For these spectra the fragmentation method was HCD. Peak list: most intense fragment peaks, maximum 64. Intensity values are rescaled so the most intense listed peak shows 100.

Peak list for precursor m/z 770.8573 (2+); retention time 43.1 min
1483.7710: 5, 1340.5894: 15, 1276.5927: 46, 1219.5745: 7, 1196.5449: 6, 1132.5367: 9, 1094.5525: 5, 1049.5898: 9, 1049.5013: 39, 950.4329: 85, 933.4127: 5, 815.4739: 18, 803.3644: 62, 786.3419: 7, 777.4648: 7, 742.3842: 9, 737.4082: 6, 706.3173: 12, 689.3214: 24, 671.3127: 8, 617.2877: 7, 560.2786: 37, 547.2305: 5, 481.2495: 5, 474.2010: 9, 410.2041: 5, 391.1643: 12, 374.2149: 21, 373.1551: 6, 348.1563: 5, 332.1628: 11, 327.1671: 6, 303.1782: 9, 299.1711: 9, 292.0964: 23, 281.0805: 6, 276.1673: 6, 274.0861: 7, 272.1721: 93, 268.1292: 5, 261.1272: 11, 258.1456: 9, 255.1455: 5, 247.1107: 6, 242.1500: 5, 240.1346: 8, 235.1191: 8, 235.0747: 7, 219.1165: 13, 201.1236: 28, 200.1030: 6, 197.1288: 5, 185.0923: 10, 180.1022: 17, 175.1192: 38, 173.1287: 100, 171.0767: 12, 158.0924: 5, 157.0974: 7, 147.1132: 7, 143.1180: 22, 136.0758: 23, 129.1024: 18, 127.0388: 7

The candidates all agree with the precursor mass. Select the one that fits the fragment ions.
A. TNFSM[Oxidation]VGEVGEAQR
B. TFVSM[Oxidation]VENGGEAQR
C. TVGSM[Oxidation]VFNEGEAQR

The peptide is TVGSM[Oxidation]VFNEGEAQR (C). How many b and y ions match? 4 for A, 4 for B and 12 for C.

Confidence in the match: secure, 99%
Fragment annotation:
y(1): 175.12
y(2): 303.18
y(3): 374.21
y(5): 560.28
y(6): 689.32
y(7): 803.36
y(8): 950.43
y(9): 1049.50
y(10): 1196.54
y(12): 1340.59
b(2): 201.12
b(3): 258.15
y(1)-NH3: 158.09
y(6)-H2O: 671.31
y(7)-NH3: 786.34
y(8)-NH3: 933.41
y(10)-CH4SO: 1132.54
y(11)-CH4SO: 1219.57
y(12)-CH4SO: 1276.59
b(3)-H2O: 240.13
b(4)-H2O: 327.17
b(5)-H2O: 474.20
a(2): 173.13
int(VG-CO): 129.10
int(VG): 157.10
int(AQ): 200.10
int(M[Oxidation]V-CO): 219.12
int(SM[Oxidation]): 235.07
int(M[Oxidation]V): 247.11
int(GSM[Oxidation]-H2O): 274.09
int(GSM[Oxidation]): 292.10
int(FNE): 391.16